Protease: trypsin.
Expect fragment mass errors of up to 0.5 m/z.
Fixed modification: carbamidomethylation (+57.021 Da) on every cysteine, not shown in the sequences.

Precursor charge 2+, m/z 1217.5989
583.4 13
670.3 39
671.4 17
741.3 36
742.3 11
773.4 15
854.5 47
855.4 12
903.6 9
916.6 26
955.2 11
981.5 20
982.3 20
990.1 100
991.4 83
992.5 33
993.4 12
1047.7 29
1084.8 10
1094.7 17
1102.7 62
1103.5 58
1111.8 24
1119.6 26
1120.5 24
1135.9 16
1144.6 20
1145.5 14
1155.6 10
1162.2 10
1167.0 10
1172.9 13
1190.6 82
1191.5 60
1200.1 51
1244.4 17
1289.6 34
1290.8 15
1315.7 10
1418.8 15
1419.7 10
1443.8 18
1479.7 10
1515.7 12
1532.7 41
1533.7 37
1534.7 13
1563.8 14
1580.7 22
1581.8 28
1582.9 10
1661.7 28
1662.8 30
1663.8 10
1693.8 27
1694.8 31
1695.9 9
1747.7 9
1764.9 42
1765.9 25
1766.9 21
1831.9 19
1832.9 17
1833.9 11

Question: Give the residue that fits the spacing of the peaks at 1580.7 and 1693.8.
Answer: The residue mass of leucine or isoleucine (L/I) is 113.1, which matches the gap of 113.1.

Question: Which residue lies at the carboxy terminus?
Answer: Lysine [K].

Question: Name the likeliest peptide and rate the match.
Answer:
* LVQDFGLENEVAQHLASTYGDK | almost certain, 99%

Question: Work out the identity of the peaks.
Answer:
y5 583.4
y6 670.3
y7 741.3
y8 854.5
y9 991.4
y10 1119.6
y11 1190.6
y12 1289.6
y13 1418.8
y14 1532.7
y15 1661.7
y17 1831.9
y17++ 916.6
y18++ 990.1
y19++ 1047.7
y20++ 1111.8
b7 773.4
b10 1145.5
b12 1315.7
b13 1443.8
b14 1580.7
b15 1693.8
b16 1764.9
b21++ 1144.6
y14-NH3 1515.7
b14-NH3 1563.8
y6 M+1 671.4
y7 M+1 742.3
y8 M+1 855.4
y9 M+1 992.5
y10 M+1 1120.5
y11 M+1 1191.5
y12 M+1 1290.8
y13 M+1 1419.7
y14 M+1 1533.7
y15 M+1 1662.8
b15 M+1 1694.8
b16 M+1 1765.9
y17 M+1 1832.9

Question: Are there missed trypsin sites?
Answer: Count: 0.

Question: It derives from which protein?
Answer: Glycerol-3-phosphate dehydrogenase (A0A8W8L148), residues 480 to 501; it is shared, with other genes numbering 1.

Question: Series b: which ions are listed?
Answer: b7, b10, b12, b13, b14, b15, b16 and b21.